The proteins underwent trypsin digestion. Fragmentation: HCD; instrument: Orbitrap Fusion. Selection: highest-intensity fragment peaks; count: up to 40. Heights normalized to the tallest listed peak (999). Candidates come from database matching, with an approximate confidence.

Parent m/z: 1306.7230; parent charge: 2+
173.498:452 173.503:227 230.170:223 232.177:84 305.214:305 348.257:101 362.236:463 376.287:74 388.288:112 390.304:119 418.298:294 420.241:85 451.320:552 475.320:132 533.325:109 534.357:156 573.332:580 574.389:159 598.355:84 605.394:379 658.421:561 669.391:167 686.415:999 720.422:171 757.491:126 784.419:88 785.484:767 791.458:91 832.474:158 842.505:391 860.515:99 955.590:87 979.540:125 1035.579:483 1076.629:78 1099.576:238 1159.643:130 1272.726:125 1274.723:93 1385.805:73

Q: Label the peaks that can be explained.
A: 451.320 is y1 | 598.355 is y2 | 669.391 is y3 | 784.419 is y4 | 1099.576 is y7 | 362.236 is b1 | 573.332 is b3 | 686.415 is b4 | 785.484 is b5 | 842.505 is b6 | 1159.643 is b9 | 1272.726 is b10 | 1385.805 is b11 | 534.357 is y2-CH4SO | 605.394 is y3-CH4SO | 720.422 is y4-CH4SO | 791.458 is y5-CH4SO | 1035.579 is y7-CH4SO | 658.421 is a4 | 757.491 is a5 | 1274.723 is prec-CH4SO++ | 305.214 is tag ion

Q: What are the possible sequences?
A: [TMTpro]-GPNIVGPYGILQPFADAM[Oxidation]K[TMTpro]
Match confidence: secure

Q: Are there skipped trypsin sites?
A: Missed cleavages: none.